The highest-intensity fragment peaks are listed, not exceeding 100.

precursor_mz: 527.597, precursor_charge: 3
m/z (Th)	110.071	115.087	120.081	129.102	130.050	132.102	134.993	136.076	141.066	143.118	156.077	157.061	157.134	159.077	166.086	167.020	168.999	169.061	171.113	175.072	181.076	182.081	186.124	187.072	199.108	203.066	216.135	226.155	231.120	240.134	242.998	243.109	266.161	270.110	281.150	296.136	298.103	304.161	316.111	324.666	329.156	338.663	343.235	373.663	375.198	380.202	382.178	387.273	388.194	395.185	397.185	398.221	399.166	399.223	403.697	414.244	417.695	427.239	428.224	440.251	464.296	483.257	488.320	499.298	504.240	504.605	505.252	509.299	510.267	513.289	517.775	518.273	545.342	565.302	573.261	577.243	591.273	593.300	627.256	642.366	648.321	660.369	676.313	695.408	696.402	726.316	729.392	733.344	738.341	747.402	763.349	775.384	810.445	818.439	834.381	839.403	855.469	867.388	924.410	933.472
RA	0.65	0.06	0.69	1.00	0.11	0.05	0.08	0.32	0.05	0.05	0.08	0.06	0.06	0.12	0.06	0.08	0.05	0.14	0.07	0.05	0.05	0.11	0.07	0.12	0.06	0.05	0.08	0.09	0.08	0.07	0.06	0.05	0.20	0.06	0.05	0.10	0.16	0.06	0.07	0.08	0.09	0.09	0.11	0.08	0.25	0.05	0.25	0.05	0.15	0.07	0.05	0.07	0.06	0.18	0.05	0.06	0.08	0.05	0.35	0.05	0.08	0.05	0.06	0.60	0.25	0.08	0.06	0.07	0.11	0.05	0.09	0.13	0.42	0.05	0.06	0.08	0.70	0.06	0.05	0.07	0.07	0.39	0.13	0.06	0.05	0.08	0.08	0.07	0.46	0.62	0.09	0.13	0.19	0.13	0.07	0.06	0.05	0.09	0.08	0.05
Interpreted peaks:
* 110.071 = immonium H
* 132.102 = y1
* 266.161 = b2
* 324.666 = b6^2+
* 373.663 = b7-NH3^2+
* 380.202 = b3
* 382.178 = b7^2+
* 387.273 = y3
* 414.244 = internal GTVR
* 417.695 = b8^2+
* 488.320 = y4
* 545.342 = y5
* 642.366 = y6-H2O
* 648.321 = b6
* 660.369 = y6
* 729.392 = y7-H2O
* 747.402 = y7
* 763.349 = b7
* 818.439 = y8
* 834.381 = b8
* 933.472 = y9
Potential peptides:
- KHNGPNDASDGTVRL (prob. 99%)
Modified residues: none | Chemical formula: C64H105N23O24 | Monoisotopic mass: 1579.7703 Da | Share of listed intensity explained: 26% | Bonds covered: 10 of 14 | Organism: Homo sapiens | Measured neutral mass: 1579.769 Da | Residues whose order the peaks leave open: K1-H2, G4-N6, V13-R14

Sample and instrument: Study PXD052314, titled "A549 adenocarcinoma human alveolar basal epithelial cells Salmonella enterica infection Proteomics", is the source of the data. Species listed for the study: Escherichia coli and Homo sapiens. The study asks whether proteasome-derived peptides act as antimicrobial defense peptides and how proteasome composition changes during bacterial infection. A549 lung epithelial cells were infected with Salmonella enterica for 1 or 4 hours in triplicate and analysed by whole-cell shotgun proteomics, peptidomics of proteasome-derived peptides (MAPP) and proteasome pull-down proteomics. Sample conditions: strain: A549; material: cells. Digestion enzyme: none used. Acquired on Orbitrap Exploris 480 with HCD.